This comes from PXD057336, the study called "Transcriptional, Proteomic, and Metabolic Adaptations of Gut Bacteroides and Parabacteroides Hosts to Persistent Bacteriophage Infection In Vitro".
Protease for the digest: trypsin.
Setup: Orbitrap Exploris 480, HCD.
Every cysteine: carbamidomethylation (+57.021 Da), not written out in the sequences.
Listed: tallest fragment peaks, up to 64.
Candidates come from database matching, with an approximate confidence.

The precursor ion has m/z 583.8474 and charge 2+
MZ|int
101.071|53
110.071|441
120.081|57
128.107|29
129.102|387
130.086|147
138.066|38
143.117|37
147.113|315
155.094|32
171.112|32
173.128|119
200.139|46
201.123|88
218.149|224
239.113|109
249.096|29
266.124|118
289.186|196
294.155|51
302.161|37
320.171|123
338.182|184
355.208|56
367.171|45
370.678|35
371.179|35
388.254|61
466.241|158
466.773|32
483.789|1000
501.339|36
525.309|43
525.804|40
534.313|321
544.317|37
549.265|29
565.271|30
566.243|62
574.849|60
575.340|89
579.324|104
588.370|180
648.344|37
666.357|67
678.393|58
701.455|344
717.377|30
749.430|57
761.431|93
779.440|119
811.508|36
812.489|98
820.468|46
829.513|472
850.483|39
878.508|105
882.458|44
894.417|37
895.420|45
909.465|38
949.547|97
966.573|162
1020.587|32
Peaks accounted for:
mz,ion
483.789,y9++
829.513,y8
110.071,immonium H
129.102,y1-H2O
701.455,y7
534.313,y10++
147.113,y1
218.149,y2
289.186,y3
338.182,b3
588.370,y6
966.573,y9
466.241,b4
130.086,y1-NH3
320.171,b3-H2O
779.440,b7
173.128,a2
266.124,internal HQ
239.113,internal TH
878.508,b8
579.324,b5
812.489,y8-NH3
949.547,b9
761.431,b7-H2O
201.123,b2
666.357,b6
388.254,y4
101.071,immonium Q
200.139,y2-H2O
367.171,internal THQ
525.309,y10-H2O++
525.804,y10-NH3++
143.117,internal VA-CO
648.344,b6-H2O
501.339,y5
811.508,y8-H2O
1020.587,b10
171.112,internal VA
Shortlist:
  VTHQISLVAAK (0.99)
Modified residues: none | Formula: C52H91N15O15 | Theoretical neutral mass: 1165.6819 Da | Precursor error: -1.4 ppm | Bond coverage: 10 of 10 | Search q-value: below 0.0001 | Order taken from the database: none